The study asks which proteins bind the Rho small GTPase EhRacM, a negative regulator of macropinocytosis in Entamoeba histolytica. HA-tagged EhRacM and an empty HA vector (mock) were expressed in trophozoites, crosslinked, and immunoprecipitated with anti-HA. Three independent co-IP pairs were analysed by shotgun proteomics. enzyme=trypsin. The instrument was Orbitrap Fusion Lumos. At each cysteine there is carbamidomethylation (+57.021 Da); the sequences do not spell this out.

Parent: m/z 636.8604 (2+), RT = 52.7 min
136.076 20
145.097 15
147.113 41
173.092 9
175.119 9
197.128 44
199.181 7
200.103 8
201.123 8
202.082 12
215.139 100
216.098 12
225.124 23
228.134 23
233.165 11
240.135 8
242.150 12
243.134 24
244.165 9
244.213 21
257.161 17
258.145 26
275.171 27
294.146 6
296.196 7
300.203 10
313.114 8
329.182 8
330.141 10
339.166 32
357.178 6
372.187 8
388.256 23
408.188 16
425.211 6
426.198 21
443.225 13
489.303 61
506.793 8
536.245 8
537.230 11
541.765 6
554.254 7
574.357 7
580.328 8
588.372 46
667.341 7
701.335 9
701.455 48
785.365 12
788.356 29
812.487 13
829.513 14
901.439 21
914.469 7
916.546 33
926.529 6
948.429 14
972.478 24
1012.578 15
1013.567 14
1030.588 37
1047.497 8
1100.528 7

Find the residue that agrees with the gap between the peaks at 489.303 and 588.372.
The step is 99.069; valine (V) has residue mass 99.068 and matches it.

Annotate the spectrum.
147.113 = y1+ +K | 275.171 = y2+ +Q | 388.256 = y3+ +L | 489.303 = y4+ +T | 588.372 = y5+ +V | 701.455 = y6+ +L | 829.513 = y7+ +Q | 916.546 = y8+ +S | 1030.588 = y9+ +N | 243.134 = b2+ +EL | 357.178 = b3+ +N | 257.161 = y2-H2O+ | 258.145 = y2-NH3+ | 812.487 = y7-NH3+ | 1012.578 = y9-H2O+ | 1013.567 = y9-NH3+ | 506.793 = y9-H2O++ | 225.124 = b2-H2O+ | 339.166 = b3-H2O+ | 426.198 = b4-H2O+ | 554.254 = b5-H2O+ | 667.341 = b6-H2O+ | 215.139 = a2+ | 329.182 = a3+ | 201.123 = int(VT) | 202.082 = int(NS) | 216.098 = int(SQ) | 228.134 = int(LN) | 242.150 = int(QL) | 330.141 = int(NSQ) | 443.225 = int(LNSQ)

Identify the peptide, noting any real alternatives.
ELNSQLVTLQK
Probability correct: 99%
Next best: none
Probably co-isolated: TAQALSYEFSR (2+, m/z 636.81): 173.092 = b2+ | 175.119 = y1+ | 372.187 = b4+ | 788.356 = y6+ | 901.439 = y7+ | 972.478 = y8+